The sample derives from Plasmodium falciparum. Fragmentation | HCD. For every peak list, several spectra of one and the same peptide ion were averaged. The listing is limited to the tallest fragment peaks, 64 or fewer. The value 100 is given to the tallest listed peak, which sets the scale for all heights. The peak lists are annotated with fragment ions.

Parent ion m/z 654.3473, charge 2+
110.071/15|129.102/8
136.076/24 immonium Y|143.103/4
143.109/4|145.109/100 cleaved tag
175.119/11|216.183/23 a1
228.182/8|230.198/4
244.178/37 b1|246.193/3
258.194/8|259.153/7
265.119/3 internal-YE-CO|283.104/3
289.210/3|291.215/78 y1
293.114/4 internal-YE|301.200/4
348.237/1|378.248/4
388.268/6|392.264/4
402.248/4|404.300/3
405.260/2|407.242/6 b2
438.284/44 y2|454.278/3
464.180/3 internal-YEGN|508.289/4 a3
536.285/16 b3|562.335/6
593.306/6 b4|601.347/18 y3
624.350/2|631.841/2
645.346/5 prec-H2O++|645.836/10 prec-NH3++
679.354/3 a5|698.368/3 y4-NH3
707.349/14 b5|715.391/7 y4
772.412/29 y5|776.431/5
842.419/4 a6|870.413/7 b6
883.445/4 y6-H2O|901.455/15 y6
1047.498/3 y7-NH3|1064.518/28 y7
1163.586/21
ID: (+144.10)-VYEGNYFK(+144.10) (confidence 99%)
Calculated monoisotopic mass: 1306.6801 Da
Intensity explained: 77%
Order not fixed by the main ion series: none